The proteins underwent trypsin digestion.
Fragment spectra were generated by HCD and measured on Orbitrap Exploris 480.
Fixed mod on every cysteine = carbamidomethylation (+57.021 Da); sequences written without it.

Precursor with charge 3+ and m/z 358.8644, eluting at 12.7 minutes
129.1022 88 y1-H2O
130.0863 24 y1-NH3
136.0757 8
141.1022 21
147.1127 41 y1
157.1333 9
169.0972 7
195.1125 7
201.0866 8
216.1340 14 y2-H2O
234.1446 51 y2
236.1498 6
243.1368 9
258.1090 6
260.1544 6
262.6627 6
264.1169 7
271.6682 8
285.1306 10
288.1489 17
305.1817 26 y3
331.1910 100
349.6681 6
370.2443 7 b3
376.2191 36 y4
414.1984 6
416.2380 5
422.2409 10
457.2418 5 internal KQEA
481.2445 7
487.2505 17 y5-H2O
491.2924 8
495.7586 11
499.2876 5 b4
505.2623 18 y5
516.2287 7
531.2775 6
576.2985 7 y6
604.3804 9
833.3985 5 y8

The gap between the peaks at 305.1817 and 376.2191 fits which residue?
Gap: 71.0374 | Match: alanine (A) | Residue mass: 71.0371

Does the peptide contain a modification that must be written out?
No, nothing to report.

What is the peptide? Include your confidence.
LKQEAEAASK (confidence 99%)